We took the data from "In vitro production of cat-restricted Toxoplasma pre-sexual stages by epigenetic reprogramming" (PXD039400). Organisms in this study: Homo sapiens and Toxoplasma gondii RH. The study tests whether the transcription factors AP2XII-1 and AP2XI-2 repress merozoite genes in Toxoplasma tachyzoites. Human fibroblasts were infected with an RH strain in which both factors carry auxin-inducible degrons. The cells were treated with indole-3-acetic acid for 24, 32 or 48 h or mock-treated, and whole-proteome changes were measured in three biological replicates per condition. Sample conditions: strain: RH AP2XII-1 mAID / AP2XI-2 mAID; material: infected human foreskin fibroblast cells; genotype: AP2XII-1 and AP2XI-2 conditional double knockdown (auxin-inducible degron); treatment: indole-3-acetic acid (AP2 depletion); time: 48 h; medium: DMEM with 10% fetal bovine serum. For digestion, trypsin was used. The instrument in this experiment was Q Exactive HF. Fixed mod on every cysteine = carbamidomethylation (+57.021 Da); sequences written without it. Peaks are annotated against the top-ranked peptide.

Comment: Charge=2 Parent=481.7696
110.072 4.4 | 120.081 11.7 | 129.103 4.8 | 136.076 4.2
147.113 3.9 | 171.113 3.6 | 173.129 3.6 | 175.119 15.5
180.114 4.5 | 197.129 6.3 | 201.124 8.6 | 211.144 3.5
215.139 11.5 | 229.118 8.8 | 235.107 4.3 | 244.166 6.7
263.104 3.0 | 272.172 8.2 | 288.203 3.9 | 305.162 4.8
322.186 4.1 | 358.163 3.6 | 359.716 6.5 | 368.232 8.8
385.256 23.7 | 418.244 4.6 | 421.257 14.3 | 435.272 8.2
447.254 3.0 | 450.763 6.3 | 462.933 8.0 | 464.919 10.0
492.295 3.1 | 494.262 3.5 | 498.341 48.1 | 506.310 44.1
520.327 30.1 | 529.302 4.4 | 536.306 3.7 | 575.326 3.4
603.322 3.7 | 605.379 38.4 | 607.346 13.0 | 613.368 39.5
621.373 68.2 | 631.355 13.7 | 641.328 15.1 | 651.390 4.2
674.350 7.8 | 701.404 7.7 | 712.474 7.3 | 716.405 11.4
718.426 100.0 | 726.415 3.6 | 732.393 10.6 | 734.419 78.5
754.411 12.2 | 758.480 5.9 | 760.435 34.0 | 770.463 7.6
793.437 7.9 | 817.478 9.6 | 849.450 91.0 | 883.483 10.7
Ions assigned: 175.119 y1+ +R, 288.203 y2+ +L, 435.272 y3+ +F, 506.310 y4+ +A, 605.379 y5+ +V, 734.419 y6+ +E, 849.450 y7+ +D, 229.118 b2+ +LD, 358.163 b3+ +E, 418.244 y3-NH3+, 716.405 y6-H2O+, 201.124 a2+, 120.081 imm(F)
Peptide matches: {"LDEVAFLR": "99%"}
Modifications: none; Calculated monoisotopic mass: 961.5233 Da; Precursor error: +1.4 ppm; Explained intensity: 34%; Cleavages seen: 7 of 7; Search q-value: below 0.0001; Protein: PCI domain-containing protein (BN1205_040520, B6KP08); Observed mass: 961.525 Da; Order not fixed by the main ion series: none